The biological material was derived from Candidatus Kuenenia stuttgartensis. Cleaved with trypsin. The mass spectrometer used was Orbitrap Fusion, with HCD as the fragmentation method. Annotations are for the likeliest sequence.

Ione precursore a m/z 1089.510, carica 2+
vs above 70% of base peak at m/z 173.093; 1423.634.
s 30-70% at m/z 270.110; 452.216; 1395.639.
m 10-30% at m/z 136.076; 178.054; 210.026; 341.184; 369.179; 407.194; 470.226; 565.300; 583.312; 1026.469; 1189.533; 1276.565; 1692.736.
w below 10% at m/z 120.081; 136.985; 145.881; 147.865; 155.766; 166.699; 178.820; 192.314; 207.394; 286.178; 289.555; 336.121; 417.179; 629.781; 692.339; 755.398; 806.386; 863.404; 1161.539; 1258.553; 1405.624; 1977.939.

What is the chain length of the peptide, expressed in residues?
Number of residues: 20.

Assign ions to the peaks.
y2 +PG: 173.09
y3 +L: 286.18
y8: 755.40
b6: 692.34
b7 +N: 806.39
b8 +G: 863.40
b9 +Y: 1026.47
b10 +Y: 1189.53
b11 +S: 1276.57
b12 +F: 1423.63
b15 +PGD: 1692.74
y6-H2O: 583.31
b11-H2O: 1258.55
b11-H2O^2+: 629.78
b12-H2O: 1405.62
a10: 1161.54
a12: 1395.64
internal-PGD: 270.11
internal-PGDV: 369.18
internal-FPGD: 417.18
internal-PGDVT: 470.23
F immonium: 120.08
Y immonium: 136.08

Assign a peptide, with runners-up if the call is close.
TRAEYANGYYSFPGDVTLPG - 0.99

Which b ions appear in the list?
b6, b7, b8, b9, b10, b11, b12 and b15.

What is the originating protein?
Putative outer membrane protein (OMP) (KSMBR1_1628, Q1PZX1, Kuenenia stuttgartiensis), residues 125 to 144; number of other genes with the same peptide: 1.